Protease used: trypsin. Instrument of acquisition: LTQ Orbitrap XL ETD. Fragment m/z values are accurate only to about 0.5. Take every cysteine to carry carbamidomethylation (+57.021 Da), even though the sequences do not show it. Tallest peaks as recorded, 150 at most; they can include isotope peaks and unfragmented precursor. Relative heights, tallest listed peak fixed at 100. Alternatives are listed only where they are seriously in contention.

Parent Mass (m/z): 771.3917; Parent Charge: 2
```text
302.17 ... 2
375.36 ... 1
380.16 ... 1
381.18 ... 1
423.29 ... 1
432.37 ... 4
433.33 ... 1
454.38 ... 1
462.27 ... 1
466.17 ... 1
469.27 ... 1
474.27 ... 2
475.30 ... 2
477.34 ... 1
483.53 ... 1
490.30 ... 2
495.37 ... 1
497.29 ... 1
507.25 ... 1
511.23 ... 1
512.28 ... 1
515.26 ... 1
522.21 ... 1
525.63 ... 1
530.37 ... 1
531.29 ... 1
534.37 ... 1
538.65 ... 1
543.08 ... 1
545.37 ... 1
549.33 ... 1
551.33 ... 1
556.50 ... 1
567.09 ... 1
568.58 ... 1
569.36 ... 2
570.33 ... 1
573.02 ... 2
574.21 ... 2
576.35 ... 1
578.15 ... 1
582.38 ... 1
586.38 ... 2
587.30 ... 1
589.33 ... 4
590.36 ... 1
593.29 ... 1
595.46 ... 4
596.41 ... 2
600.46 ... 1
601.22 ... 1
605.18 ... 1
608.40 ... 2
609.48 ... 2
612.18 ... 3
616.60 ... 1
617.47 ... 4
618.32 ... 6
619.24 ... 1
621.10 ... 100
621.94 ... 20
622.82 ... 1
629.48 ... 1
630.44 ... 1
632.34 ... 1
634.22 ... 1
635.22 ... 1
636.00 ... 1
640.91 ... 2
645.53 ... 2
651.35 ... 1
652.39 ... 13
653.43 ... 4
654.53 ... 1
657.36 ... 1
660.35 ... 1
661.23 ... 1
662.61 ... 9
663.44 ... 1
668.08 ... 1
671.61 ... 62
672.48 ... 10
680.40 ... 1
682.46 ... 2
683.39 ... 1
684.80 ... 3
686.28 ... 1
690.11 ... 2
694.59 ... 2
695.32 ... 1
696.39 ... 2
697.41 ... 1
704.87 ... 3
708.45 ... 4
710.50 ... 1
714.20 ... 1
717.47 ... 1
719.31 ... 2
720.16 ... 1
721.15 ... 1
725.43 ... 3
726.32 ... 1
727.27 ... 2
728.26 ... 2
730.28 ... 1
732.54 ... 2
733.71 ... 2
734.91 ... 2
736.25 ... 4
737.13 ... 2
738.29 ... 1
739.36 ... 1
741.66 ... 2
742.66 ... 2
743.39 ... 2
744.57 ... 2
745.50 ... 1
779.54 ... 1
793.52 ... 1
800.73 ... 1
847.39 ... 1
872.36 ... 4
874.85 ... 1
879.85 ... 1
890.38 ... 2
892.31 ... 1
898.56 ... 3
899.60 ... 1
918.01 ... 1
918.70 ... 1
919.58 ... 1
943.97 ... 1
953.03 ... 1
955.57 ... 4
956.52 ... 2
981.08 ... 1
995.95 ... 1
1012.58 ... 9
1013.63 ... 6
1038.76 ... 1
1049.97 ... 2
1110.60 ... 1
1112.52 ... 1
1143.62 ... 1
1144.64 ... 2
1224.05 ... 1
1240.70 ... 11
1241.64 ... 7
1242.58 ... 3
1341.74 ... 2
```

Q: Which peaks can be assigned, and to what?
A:
y(4) 432.37
y(5) +Y 595.46
y(6) +G 652.39
y(8) +FV 898.56
y(9) +G 955.57
y(10) +G 1012.58
y(12) +PM 1240.70
y(12)++ 621.10
y(13) +T 1341.74
y(13)++ 671.61
b(3) +SIT 302.17
b(9) 890.38
y(13)-H2O++ 662.61
b(6)-H2O 569.36
y(4) M+1 433.33
b(6)-H2O M+1 570.33
y(5) M+1 596.41
y(6) M+1 653.43
y(8) M+1 899.60
y(9) M+1 956.52
y(10) M+1 1013.63
y(12) M+1 1241.64

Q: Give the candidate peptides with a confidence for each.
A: SITPMGGFVGYGTVR
Conf.: 0.95
Alternatives: none